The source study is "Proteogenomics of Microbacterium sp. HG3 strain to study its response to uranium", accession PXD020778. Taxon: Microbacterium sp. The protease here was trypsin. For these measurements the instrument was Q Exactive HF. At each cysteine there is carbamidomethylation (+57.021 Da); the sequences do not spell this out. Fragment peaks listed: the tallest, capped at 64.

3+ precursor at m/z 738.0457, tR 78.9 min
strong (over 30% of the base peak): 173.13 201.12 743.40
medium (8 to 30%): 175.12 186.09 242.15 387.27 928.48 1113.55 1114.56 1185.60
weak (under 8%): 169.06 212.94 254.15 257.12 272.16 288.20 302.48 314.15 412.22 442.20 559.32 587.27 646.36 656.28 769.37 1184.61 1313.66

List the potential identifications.
SIASAEDLLQAGQGQPSGDVLR, 0.99

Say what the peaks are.
- 175.12: y1 +R
- 288.20: y2 +L
- 387.27: y3 +V
- 559.32: y5 +GD
- 646.36: y6 +S
- 743.40: y7 +P
- 928.48: y9 +GQ
- 1113.55: y11 +GQ
- 1184.61: y12 +A
- 201.12: b2 +SI
- 272.16: b3 +A
- 254.15: b3-H2O
- 412.22: b5-H2O
- 656.28: b7-H2O
- 769.37: b8-H2O
- 173.13: a2
- 186.09: internal GQ
- 242.15: internal LQ
- 257.12: internal QAG
- 314.15: internal QGQ
- 1114.56: y11+i

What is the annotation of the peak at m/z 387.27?
The m/z 387.27 peak is y3, meaning the last 3 residues (VLR), charge 1+.

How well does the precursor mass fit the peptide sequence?
Error in ppm: +1.0 (calculated m/z 738.0450).

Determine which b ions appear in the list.
b2 and b3.